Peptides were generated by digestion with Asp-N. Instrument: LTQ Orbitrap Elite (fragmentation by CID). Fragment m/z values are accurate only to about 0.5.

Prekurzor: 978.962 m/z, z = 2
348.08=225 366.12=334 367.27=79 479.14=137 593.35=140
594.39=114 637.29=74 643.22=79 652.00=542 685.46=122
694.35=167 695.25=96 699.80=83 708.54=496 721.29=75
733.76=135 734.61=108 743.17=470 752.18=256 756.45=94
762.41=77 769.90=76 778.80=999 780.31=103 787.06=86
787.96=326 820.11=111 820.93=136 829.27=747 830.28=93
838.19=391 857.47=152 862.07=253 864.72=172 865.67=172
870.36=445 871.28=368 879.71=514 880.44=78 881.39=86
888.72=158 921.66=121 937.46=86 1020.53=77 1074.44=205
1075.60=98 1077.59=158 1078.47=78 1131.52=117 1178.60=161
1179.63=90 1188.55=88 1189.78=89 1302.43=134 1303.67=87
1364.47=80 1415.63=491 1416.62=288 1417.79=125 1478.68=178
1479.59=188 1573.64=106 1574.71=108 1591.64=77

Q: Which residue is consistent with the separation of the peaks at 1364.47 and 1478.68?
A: They sit 114.21 apart, and that matches asparagine (N) (residue mass 114.04).

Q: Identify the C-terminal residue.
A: Residue: tyrosine (Y).

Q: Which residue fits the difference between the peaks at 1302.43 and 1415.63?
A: The residue mass of leucine or isoleucine (L/I) is 113.08, which matches the gap of 113.20.

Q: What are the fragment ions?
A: {"y10": 1020.53, "y11 +G": 1077.59, "y12 +T": 1178.60, "y13 +W": 1364.47, "y14 +N": 1478.68, "y15 +I": 1591.64, "y17²⁺ +IH": 921.66, "b3 +DIH": 366.12, "b4 +I": 479.14, "b5 +N": 593.35, "b7 +WT": 880.44, "b8 +G": 937.46, "b9 +H": 1074.44, "b10 +G": 1131.52, "b11 +G": 1188.55, "b12 +N": 1302.43, "b12²⁺": 652.00, "b13 +I": 1415.63, "b13²⁺": 708.54, "b15 +SA": 1573.64, "b16²⁺ +T": 838.19, "y6-H2O": 637.29, "b3-H2O": 348.08, "b6-NH3": 762.41, "b3 iso1": 367.27, "b9 iso1": 1075.60, "y11 iso1": 1078.47, "y12 iso1": 1179.63, "b13 iso1": 1416.62, "y14 iso1": 1479.59}

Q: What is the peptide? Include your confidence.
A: DIHINWTGHGGNISATTY
Certainty: 0.99
Other possibilities: -